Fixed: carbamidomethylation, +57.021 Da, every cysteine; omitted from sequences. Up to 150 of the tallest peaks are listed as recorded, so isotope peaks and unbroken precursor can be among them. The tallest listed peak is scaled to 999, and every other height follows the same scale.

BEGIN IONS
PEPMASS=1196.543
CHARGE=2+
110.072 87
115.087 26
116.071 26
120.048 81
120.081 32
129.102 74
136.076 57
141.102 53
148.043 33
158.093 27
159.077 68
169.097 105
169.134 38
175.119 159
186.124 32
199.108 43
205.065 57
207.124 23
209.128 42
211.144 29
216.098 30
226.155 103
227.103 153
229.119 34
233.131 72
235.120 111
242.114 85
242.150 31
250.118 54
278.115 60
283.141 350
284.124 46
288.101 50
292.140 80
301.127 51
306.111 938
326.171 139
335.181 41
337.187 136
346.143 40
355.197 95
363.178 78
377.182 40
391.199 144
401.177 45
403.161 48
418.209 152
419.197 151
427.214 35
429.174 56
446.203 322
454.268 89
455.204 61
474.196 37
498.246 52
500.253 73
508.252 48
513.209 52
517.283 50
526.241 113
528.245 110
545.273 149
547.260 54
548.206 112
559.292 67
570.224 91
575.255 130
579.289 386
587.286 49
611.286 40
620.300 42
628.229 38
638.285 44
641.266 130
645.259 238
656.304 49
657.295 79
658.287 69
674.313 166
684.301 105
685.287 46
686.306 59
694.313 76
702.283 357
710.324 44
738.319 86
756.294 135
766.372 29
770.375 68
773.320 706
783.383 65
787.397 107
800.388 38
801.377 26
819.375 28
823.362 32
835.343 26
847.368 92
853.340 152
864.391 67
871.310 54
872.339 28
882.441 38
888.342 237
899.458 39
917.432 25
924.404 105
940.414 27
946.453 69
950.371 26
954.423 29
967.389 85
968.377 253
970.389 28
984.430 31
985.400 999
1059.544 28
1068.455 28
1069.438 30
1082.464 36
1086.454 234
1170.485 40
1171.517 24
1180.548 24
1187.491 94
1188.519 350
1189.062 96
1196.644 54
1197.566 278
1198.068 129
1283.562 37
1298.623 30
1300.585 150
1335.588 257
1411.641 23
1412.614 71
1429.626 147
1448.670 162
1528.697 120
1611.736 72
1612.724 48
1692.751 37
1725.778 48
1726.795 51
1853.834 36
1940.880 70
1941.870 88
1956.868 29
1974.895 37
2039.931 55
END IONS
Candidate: TGM(ox)LPANYVELTTPN(deam)AGPHYDN
Confidence: very strong
Alternative assignments: none in contention
Calculated monoisotopic mass: 2391.0689 Da
Matched intensity: 56%
Bond coverage: 15 of 21
Precursor neutral mass: 2391.071 Da
Order not fixed by the main ion series: T1-G2, P5-A6, N7-Y8, H19-N22
Explained peaks:
- Imm-H, 110.072
- Imm-Y, 136.076
- PA-CO internal, 141.102
- b2, 159.077
- PA internal, 169.097
- TP internal, 199.108
- GM(ox) internal, 205.065
- PH-CO internal, 207.124
- LP internal, 211.144
- VE internal, 229.119
- PH internal, 235.120
- b3-CH4SO, 242.114
- a3, 278.115
- PAN internal, 283.141
- PN(deam)A internal, 284.124
- b3-H2O, 288.101
- GPH internal, 292.140
- HY internal, 301.127
- b3, 306.111
- b4-CH4SO, 355.197
- AGPH internal, 363.178
- NYV internal, 377.182
- a4, 391.199
- b4, 419.197
- PANY internal, 446.203
- GPHY internal, 455.204
- b5-H2O, 498.246
- PHYD internal, 513.209
- PANYV internal, 545.273
- y4, 548.206
- a6, 559.292
- PN(deam)AGPH internal, 575.255
- b6, 587.286
- y5-NH3, 628.229
- y5, 645.259
- PANYVE internal, 674.313
- b7-NH3, 684.301
- y6, 702.283
- y7-NH3, 756.294
- y7, 773.320
- b8-CH4SO, 800.388
- b8-NH3, 847.368
- b8, 864.391
- y8-NH3, 871.310
- y8, 888.342
- b9-CH4SO, 899.458
- y9-H2O, 967.389
- y9-NH3, 968.377
- y9, 985.400
- y10-H2O, 1068.455
- y10-NH3, 1069.438
- y10, 1086.454
- y11-NH3, 1170.485
- y11, 1187.491
- y12-NH3, 1283.562
- y12, 1300.585
- y13-NH3, 1412.614
- y13, 1429.626
- y14, 1528.697
- y18-NH3, 1956.868

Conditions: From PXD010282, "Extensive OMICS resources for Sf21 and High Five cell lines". Species in the dataset: Spodoptera frugiperda and Trichoplusia ni. Recorded for this sample: strain: Sf21; material: cells; extract: tryptic peptides, high pH reversed-phase prefractionated; method: MaxQuant Andromeda peak list, HCD FTMS. Proteins were digested with trypsin. Fragment peaks have been charge-reduced to 1+ wherever their charge could be determined.